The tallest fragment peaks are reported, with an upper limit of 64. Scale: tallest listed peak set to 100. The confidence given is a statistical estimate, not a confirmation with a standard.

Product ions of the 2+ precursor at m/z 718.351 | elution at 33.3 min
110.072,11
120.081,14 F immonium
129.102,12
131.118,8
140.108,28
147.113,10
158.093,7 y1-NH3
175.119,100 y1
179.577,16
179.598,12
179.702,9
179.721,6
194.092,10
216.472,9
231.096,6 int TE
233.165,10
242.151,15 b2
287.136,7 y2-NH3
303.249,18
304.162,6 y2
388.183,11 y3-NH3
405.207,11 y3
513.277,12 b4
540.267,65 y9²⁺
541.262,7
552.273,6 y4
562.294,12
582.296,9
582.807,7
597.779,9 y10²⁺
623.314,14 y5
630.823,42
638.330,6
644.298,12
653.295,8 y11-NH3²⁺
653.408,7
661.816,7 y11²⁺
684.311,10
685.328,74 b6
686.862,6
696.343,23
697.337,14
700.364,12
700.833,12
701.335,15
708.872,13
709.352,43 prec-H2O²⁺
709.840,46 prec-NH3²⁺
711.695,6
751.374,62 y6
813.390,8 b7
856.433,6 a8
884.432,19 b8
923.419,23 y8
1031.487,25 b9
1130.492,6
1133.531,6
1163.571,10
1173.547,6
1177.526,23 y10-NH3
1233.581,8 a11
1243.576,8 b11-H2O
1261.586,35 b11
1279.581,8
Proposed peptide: IQDRGDQAFTER
Certainty: 0.99
Theoretical neutral mass: 1434.6852 Da | Intensity explained: 63% | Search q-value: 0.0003 | Species: Homo sapiens | Observed mass: 1434.687 Da | Stretches of unproven order: G5-D6

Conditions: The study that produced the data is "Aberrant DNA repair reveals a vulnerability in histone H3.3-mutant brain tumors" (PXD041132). The sample is from Homo sapiens. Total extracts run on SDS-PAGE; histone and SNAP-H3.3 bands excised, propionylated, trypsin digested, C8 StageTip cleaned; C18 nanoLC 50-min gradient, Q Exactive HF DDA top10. Recorded for this sample: strain: U2OS; material: cells (histone gel bands from total extract). The protease here was trypsin. Spectra were recorded on Q Exactive HF using HCD fragmentation.